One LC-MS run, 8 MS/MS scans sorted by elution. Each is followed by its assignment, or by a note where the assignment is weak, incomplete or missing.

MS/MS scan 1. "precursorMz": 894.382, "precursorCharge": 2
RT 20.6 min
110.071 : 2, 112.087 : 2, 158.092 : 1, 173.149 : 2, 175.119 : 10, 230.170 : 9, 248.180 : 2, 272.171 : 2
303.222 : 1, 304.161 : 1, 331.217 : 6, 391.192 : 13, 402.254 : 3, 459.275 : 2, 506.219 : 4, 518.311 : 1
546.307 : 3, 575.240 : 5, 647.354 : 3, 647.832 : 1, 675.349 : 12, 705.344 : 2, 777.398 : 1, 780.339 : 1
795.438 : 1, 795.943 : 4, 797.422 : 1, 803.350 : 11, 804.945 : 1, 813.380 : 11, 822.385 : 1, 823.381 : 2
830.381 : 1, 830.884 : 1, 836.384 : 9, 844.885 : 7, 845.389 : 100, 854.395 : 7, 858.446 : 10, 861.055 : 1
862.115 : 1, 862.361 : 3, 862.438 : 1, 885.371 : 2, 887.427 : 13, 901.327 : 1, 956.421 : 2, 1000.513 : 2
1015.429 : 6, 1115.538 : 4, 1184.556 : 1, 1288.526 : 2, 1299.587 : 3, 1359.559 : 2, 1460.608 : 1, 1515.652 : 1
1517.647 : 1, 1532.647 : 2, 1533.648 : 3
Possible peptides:
- [TMT6plex]-TAGSEPDLDS[Phospho]DSER (99%)
Peak annotations:
112.087	Imm-R-NH3
158.092	y1-NH3
175.119	y1
230.170	cleaved tag
303.222	a1
304.161	y2
331.217	b1
391.192	y3
402.254	b2
459.275	b3
506.219	y4
518.311	a4
546.307	b4
575.240	y5-H3PO4
647.354	a5
675.349	b5
803.350	y7-H3PO4
845.389	parent-H3PO4^2+
885.371	parent-H2O^2+
887.427	b7
901.327	y7
1000.513	b8
1015.429	y9-H3PO4
1115.538	b9
1184.556	b10-H3PO4
1288.526	y12-H3PO4
1299.587	b11-H3PO4
1359.559	y13-H3PO4
1515.652	b13-H3PO4

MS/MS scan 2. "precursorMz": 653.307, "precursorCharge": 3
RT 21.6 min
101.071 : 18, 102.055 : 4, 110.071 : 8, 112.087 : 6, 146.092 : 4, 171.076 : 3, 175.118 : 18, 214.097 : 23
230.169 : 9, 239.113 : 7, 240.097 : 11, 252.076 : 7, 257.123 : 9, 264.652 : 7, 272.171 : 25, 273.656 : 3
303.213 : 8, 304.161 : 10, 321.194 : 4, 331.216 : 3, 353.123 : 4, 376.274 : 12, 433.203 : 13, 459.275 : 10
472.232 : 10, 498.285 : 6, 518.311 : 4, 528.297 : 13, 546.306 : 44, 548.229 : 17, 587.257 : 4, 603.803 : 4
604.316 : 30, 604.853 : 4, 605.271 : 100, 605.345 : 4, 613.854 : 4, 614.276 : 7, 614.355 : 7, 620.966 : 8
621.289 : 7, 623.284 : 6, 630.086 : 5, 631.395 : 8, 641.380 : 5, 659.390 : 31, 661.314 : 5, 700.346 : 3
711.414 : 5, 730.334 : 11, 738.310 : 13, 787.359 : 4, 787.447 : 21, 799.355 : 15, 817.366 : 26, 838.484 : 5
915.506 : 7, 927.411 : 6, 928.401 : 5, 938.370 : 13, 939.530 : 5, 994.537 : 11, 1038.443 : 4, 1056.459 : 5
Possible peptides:
- [TMT6plex]-TQSLQQQSS[Phospho]IDEER (85%)
- [TMT6plex]-TQSLQQQS[Phospho]SIDEER (10%)
The fragments leave the site open.
Peak annotations (first sequence):
101.071	Imm-Q
102.055	Imm-E
112.087	Imm-R-NH3
175.118	y1
230.169	cleaved tag
304.161	y2
331.216	b1
433.203	y3
459.275	b2
518.311	a3
528.297	b3-H2O
546.306	b3
548.229	y4
631.395	a4
641.380	b4-H2O
659.390	b4
661.314	y5
730.334	y6-H3PO4
787.447	b5
817.366	y7-H3PO4
915.506	b6

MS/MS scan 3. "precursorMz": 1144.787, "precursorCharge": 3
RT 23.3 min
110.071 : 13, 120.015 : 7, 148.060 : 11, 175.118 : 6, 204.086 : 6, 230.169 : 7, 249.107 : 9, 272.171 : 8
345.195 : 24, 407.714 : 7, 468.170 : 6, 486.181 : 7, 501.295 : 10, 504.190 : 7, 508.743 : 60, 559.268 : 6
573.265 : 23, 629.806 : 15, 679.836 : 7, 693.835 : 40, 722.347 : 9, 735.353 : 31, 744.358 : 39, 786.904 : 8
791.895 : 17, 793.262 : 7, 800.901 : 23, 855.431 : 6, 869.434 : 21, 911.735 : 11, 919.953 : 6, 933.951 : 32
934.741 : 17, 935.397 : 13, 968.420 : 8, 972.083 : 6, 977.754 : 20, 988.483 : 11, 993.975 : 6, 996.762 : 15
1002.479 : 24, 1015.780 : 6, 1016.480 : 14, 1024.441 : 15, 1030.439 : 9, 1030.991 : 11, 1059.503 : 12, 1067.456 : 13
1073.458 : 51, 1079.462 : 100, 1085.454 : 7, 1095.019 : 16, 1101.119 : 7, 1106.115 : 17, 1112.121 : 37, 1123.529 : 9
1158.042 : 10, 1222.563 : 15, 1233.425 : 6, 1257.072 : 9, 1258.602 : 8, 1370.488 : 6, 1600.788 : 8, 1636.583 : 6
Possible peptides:
- [TMT6plex]-DRPSESDELQTIHEHGGAGS[Phospho]EC[Carbamidomethyl]ES[Phospho]EGTE (95%)
- [TMT6plex]-DRPSESDELQTIHEHGGAGS[Phospho]EC[Carbamidomethyl]ESEGT[Phospho]E (5%)
The fragments leave the site open.
Peak annotations (first sequence):
110.071	Imm-H
148.060	y1
230.169	cleaved tag
249.107	y2
345.195	b1
407.714	b5^2+
501.295	b2
504.190	y5-H3PO4
508.743	b7^2+
573.265	b8^2+
629.806	b9^2+
693.835	b10^2+
735.353	b11-H2O^2+
744.358	b11^2+
791.895	b12-H2O^2+
793.262	y7-H3PO4
800.901	b12^2+
869.434	b13^2+
933.951	b14^2+
988.483	a7
993.975	b15-NH3^2+
1002.479	b15^2+
1016.480	b7
1030.991	b16^2+
1059.503	b17^2+
1095.019	b18^2+
1112.121	parent-H3PO4^3+
1123.529	b19^2+
1158.042	b20-H3PO4^2+
1222.563	b21-H3PO4^2+
1258.602	b9
1600.788	b12

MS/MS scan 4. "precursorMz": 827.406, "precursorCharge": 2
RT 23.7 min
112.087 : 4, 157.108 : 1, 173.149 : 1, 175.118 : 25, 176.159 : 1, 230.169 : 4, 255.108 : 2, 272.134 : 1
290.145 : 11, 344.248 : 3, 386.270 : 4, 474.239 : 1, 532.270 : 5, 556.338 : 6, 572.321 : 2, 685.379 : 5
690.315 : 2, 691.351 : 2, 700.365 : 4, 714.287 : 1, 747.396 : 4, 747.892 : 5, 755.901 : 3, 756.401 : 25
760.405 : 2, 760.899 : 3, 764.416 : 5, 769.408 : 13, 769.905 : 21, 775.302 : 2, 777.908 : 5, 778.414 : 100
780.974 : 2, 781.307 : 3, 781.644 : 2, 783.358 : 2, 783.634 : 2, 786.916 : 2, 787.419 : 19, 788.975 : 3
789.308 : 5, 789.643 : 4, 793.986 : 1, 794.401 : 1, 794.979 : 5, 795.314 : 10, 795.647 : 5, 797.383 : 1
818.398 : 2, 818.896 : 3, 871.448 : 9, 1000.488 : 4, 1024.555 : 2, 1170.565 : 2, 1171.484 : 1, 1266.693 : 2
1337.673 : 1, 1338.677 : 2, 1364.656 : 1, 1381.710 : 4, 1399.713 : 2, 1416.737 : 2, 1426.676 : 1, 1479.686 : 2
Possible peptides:
- [TMT6plex]-RTS[Phospho]EPIEIEDR (65%)
- [TMT6plex]-RT[Phospho]SEPIEIEDR (30%)
The fragments leave the site open.
Peak annotations (first sequence):
112.087	Imm-R-NH3
157.108	y1-H2O
175.118	y1
230.169	cleaved tag
272.134	y2-H2O
290.145	y2
386.270	b1
532.270	y4
556.338	b3-H3PO4
685.379	b4-H3PO4
778.414	parent-H3PO4^2+
783.358	b4
818.398	parent-H2O^2+
818.896	parent-NH3^2+
871.448	y7
1000.488	y8
1024.555	b7-H3PO4
1170.565	y10-H3PO4
1266.693	b9-H3PO4
1364.656	b9
1381.710	b10-H3PO4
1479.686	b10

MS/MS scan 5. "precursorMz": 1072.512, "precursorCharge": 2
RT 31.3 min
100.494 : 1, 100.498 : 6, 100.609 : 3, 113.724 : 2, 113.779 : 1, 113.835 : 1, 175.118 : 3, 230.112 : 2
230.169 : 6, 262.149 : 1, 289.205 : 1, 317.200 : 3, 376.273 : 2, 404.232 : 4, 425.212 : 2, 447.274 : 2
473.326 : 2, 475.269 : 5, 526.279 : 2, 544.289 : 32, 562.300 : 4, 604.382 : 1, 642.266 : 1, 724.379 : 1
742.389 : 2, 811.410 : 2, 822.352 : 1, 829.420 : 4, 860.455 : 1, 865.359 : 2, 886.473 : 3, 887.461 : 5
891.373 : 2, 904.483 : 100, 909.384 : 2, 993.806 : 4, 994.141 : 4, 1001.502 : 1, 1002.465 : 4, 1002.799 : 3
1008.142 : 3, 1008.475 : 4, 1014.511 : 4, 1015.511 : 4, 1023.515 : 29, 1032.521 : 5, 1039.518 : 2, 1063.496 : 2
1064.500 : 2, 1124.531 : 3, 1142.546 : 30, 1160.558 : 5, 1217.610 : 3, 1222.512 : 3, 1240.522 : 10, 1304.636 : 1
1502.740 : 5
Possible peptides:
- [TMT6plex]-SSAS[Phospho]PTSPTDPPTALYSR (99%)
Peak annotations:
175.118	y1
230.169	cleaved tag
262.149	y2
289.205	a1
317.200	b1
404.232	b2
425.212	y3
447.274	a3
475.269	b3
544.289	b4-H3PO4
642.266	b4
742.389	b6-H3PO4
822.352	b6-H2O
829.420	b7-H3PO4
886.473	y8-H2O
887.461	y8-NH3
904.483	y8
909.384	b7-H2O
1001.502	y9-H2O
1023.515	parent-H3PO4^2+
1063.496	parent-H2O^2+
1142.546	b10-H3PO4
1217.610	y11
1222.512	b10-H2O
1240.522	b10
1304.636	y12
1502.740	y14

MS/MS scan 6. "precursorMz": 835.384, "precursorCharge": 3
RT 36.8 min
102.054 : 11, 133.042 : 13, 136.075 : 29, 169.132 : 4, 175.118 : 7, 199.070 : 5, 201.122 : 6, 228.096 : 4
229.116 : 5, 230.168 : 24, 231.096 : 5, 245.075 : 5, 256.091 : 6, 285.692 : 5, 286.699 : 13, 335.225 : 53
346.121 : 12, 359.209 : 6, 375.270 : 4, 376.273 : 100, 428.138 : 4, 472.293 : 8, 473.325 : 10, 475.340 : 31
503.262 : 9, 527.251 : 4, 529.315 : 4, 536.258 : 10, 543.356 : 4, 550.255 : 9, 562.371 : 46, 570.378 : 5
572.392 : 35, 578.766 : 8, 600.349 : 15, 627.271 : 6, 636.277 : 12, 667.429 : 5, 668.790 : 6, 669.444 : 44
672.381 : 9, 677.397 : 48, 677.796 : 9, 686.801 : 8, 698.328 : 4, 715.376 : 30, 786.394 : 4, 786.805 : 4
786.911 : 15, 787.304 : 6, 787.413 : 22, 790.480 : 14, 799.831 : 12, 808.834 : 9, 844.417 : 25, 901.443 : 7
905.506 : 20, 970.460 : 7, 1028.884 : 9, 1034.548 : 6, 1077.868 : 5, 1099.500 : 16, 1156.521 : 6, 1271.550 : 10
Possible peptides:
- [TMT6plex]-ELGADEGS[Phospho]EGDTEDLDSVK[TMT6plex] (99%)
Peak annotations:
102.054	Imm-E
201.122	int(DL-CO)
229.116	int(DL)
230.168	cleaved tag
231.096	int(TE)
245.075	int(DE)
346.121	int(DTE)
359.209	b1
376.273	y1
472.293	b2
475.340	y2
529.315	b3
562.371	y3
600.349	b4
677.397	y4
715.376	b5
790.480	y5
844.417	b6
901.443	b7
905.506	y6
970.460	b8-H3PO4
1034.548	y7
1099.500	b9-H3PO4
1156.521	b10-H3PO4
1271.550	b11-H3PO4

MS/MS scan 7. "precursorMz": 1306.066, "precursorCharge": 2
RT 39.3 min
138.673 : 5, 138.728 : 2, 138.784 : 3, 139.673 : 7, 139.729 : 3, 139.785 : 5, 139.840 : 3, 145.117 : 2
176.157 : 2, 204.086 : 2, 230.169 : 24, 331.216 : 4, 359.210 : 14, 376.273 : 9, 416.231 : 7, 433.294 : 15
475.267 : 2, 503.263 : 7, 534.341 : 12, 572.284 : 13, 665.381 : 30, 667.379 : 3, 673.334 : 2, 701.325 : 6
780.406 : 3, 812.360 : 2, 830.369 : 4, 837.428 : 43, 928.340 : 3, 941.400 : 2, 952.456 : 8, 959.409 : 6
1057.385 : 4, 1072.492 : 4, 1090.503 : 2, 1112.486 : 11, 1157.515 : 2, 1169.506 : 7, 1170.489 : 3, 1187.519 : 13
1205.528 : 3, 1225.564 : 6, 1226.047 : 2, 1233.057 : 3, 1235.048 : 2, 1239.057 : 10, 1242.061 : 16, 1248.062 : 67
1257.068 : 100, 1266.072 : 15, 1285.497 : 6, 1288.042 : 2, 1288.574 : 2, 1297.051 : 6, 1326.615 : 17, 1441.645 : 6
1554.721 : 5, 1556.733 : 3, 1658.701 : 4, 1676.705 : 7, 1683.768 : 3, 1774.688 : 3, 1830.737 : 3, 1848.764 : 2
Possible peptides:
- [TMT6plex]-EGSS[Phospho]EEELDTLC[Carbamidomethyl]DGDMTGK[TMT6plex] (98%)
Peak annotations:
230.169	cleaved tag
331.216	a1
359.210	b1
376.273	y1
416.231	b2
433.294	y2
475.267	a3
503.263	b3
534.341	y3
572.284	b4-H3PO4
665.381	y4
701.325	b5-H3PO4
780.406	y5
830.369	b6-H3PO4
837.428	y6
928.340	b6
952.456	y7
959.409	b7-H3PO4
1057.385	b7
1072.492	b8-H3PO4
1112.486	y8
1187.519	b9-H3PO4
1225.564	y9
1257.068	parent-H3PO4^2+
1285.497	b9
1288.574	b10-H3PO4
1297.051	parent-H2O^2+
1326.615	y10
1441.645	y11
1554.721	y12
1676.705	b13-H3PO4
1683.768	y13
1774.688	b13
1848.764	b15-H3PO4

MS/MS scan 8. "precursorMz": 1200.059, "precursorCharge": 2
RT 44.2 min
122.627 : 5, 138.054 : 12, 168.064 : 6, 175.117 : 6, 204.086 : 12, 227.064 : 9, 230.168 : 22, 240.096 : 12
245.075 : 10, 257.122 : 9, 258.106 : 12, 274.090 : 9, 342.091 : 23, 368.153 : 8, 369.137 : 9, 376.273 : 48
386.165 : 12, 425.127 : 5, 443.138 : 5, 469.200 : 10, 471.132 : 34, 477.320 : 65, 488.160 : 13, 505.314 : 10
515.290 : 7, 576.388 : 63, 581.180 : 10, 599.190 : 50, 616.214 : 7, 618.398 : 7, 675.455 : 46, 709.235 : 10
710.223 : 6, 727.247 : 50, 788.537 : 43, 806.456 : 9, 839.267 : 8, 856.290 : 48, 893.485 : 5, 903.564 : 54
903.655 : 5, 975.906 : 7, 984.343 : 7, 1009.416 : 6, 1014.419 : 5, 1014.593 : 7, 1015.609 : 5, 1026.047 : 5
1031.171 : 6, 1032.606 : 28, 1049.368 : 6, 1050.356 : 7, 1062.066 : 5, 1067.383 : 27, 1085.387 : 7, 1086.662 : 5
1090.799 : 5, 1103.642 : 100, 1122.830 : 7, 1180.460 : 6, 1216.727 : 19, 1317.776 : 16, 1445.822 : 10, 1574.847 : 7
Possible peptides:
- [Acetyl]-S[Phospho]DDEQQEQTIAEDLVVTK[TMT6plex] (99%)
Peak annotations:
227.064	b2-H3PO4
230.168	cleaved tag
240.096	int(EQ-H2O)
245.075	int(DE)
257.122	int(QQ)
258.106	int(EQ)
342.091	b3-H3PO4
368.153	int(EQQ-H2O)
376.273	y1
386.165	int(EQQ)
471.132	b4-H3PO4
477.320	y2
488.160	int(DDEQ)
576.388	y3
599.190	b5-H3PO4
675.455	y4
727.247	b6-H3PO4
788.537	y5
856.290	b7-H3PO4
903.564	y6
984.343	b8-H3PO4
1014.593	y7-H2O
1032.606	y7
1085.387	b9-H3PO4
1103.642	y8
1216.727	y9
1317.776	y10
1445.822	y11

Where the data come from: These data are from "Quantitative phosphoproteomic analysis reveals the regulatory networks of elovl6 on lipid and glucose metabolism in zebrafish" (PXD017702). Sampled organism(s): Danio rerio. Sample conditions: material: liver; extract: IMAC phosphopeptide enrichment; tmt mix: wild type and elovl6 knockout livers. Protease for the digest: trypsin. Instrument: Q Exactive Plus, HCD.